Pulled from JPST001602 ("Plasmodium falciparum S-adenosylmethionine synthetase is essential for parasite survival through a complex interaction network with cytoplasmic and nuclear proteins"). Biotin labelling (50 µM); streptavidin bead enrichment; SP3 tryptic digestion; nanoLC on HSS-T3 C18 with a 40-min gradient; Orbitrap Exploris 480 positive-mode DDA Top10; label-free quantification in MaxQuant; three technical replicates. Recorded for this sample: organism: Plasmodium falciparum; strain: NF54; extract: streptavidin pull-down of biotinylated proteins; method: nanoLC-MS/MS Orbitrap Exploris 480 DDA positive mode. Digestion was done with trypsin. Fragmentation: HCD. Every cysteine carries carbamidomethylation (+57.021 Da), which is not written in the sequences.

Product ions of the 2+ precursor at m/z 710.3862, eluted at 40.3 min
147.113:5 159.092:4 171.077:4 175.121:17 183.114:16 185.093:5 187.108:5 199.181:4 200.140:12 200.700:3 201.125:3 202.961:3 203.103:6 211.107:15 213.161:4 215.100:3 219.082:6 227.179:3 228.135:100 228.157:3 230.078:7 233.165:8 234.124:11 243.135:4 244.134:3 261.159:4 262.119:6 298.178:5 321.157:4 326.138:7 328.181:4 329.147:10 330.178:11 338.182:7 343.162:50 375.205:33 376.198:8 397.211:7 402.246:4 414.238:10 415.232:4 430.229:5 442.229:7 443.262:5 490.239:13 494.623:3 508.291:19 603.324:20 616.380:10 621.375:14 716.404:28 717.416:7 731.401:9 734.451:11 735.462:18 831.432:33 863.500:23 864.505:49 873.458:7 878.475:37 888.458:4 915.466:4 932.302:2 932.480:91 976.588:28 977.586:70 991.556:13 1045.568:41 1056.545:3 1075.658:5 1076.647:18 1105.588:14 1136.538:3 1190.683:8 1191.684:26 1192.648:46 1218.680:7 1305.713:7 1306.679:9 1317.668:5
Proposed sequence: INFLTDILNSNR
Chance of being right: 0.99
Mods: none | Monoisotopic mass: 1418.7518 Da | Error: +4.3 ppm | Matched intensity: 43% | Bonds covered: 10 of 11 | Order not shown by the fragments: S10-N11
Peak identities: 175.121 y1+; 200.140 a2+; 211.107 b2-NH3+; 228.135 b2+; 233.165 internal FL-CO; 234.124 internal NF-CO; 261.159 internal FL; 262.119 internal NF; 375.205 b3+; 376.198 y3+; 490.239 y4+; 603.324 y5+; 716.404 y6+; 831.432 y7+; 915.466 y8-NH3+; 932.480 y8+; 1045.568 y9+; 1192.648 y10+; 1306.679 y11+